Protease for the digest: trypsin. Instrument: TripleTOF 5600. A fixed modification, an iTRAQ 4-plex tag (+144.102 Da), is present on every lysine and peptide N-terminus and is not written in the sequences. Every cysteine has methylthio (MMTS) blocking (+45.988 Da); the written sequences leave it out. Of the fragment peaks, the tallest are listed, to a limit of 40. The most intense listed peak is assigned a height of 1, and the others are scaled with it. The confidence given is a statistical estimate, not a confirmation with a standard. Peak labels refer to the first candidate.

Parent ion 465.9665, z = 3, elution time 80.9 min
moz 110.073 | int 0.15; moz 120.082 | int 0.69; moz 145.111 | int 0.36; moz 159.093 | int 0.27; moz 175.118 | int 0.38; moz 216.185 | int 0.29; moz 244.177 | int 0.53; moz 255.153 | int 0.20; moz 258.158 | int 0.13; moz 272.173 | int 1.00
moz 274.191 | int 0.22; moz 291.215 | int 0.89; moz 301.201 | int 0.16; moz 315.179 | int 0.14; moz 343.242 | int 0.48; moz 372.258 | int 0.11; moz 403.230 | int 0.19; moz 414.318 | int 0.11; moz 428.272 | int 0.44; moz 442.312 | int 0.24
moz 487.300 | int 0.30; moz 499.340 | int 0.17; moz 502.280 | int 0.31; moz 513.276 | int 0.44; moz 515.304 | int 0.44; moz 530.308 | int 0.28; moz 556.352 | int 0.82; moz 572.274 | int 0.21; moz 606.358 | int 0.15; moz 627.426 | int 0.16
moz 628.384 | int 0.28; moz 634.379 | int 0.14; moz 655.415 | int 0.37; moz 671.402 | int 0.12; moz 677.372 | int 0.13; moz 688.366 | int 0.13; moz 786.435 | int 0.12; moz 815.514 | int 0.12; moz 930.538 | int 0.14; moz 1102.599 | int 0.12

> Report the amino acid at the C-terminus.
Lysine (K)

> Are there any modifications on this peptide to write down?
No, there is none to report.

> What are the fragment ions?
y1 +K at 291.22, y2 +H at 428.27, y3 +S at 515.30, y3(2+) at 258.16, y4 +L at 628.38, b1 +V at 244.18, b2 +V at 343.24, b3 +V at 442.31, b4 +G at 499.34, b5 +G at 556.35, b6 +V at 655.42, y1-NH3 at 274.19, a1 at 216.19, a3 at 414.32, a6 at 627.43, H immonium at 110.07

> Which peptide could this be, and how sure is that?
VVVGGVLLSHK
Estimated confidence: near certain, 99%
Close rivals: none in contention